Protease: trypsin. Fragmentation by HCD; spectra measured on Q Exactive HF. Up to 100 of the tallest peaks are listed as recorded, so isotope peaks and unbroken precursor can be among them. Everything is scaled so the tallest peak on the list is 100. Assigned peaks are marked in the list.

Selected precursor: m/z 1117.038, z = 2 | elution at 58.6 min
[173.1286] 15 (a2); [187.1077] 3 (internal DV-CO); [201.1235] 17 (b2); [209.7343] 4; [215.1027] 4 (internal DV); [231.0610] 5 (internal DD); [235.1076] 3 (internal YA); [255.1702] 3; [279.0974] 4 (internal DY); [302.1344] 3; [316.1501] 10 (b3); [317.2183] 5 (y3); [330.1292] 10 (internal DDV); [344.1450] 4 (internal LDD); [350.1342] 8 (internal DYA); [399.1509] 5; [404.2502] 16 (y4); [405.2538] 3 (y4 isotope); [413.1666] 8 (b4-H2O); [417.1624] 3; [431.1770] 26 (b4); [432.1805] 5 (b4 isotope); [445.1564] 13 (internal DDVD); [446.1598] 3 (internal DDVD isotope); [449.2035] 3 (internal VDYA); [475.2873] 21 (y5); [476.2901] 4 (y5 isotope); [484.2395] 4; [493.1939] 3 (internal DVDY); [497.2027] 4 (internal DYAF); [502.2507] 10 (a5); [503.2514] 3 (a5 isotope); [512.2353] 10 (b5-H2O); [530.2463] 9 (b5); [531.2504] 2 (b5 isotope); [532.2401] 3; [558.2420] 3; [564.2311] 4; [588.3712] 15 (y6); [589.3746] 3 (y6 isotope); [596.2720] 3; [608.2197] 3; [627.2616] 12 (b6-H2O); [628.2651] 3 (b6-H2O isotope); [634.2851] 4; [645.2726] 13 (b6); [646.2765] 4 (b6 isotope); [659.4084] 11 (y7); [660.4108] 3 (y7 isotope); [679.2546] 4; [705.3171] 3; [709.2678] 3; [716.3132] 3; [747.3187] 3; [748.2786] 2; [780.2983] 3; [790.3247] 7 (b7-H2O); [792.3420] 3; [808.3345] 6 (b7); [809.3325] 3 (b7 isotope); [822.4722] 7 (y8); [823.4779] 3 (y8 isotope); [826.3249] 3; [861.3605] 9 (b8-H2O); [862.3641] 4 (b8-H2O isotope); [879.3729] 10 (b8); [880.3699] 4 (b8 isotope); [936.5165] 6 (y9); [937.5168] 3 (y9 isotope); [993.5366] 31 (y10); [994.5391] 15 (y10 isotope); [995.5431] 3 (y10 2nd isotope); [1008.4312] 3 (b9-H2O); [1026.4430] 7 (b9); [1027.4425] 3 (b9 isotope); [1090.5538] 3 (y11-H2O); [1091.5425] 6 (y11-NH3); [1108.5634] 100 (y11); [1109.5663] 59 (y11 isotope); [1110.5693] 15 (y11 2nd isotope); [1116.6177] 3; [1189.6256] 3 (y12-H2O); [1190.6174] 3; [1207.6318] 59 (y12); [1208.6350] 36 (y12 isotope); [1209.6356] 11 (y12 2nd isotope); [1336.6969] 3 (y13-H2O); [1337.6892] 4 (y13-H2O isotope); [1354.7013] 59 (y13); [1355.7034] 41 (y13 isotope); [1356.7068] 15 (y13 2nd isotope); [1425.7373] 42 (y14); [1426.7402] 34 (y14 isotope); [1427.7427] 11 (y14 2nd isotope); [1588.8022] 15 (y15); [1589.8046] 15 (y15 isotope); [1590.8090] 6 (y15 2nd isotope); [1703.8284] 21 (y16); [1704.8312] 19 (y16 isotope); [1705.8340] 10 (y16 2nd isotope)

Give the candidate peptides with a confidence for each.
SLDDVDYAFVN[Deamidated]GNYALASGLK, probability 0.99

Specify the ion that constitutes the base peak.
mz=1108.5634; ion=y11; description=the last 11 residues (NGNYALASGLK), charge 1+

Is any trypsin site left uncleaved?
No, none.